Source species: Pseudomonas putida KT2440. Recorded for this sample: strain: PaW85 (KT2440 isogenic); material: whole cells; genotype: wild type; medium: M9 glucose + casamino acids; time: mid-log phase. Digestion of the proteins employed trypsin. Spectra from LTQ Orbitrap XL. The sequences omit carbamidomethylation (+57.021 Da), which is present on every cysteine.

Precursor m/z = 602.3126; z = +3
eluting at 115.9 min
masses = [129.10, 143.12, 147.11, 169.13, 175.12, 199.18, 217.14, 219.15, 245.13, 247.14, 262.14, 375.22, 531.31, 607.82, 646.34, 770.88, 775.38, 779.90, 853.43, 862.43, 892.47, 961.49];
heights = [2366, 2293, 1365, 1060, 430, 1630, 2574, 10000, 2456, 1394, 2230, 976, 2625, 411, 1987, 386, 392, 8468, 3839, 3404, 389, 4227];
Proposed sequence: VFGATDGHKFVN(+0.98)GVLDK
Match confidence: very strong
Elemental formula: C82H125N21O25
Monoisotopic mass: 1803.9155 Da
Bonds covered: 9 of 16
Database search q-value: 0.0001
Protein's organism: Pseudomonas putida
Order taken from the database: G3-D6, G7-K9, F10-V11, G13-V14
Ions assigned:
129.10,y1-H2O
147.11,y1
219.15,a2
247.14,b2
262.14,y2
375.22,y3
531.31,y5
607.82,y11^2
646.34,y6
770.88,y15-H2O^2
779.90,y15^2
853.43,y16^2
892.47,y8